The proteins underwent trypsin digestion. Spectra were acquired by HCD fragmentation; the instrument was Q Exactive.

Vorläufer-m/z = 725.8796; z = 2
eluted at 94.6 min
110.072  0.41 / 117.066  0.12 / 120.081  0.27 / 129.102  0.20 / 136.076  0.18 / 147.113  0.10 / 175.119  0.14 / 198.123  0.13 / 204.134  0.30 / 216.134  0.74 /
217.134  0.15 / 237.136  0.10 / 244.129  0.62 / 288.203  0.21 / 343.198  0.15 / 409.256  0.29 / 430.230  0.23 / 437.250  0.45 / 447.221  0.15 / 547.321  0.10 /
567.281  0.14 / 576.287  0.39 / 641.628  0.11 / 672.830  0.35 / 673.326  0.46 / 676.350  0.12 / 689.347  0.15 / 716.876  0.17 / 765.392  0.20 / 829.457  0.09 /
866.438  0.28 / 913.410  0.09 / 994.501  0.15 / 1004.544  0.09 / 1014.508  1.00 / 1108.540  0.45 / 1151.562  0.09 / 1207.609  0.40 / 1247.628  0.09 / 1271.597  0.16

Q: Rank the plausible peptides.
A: VTVHPELLDNEGK
How sure: 0.99

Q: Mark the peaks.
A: {"Imm-H": 110.072, "y1-H2O": 129.102, "y1": 147.113, "y2": 204.134, "a4": 409.256, "b4": 437.250, "y4": 447.221, "y10-H2O++": 567.281, "y10++": 576.287, "y12++": 676.350, "p-H2O++": 716.876, "b9": 1004.544, "y9": 1014.508, "y10": 1151.562, "b11": 1247.628}

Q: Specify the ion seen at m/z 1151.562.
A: The peak at m/z 1151.562 comes from y10, that is, the last 10 residues (HPELLDNEGK), charge 1+.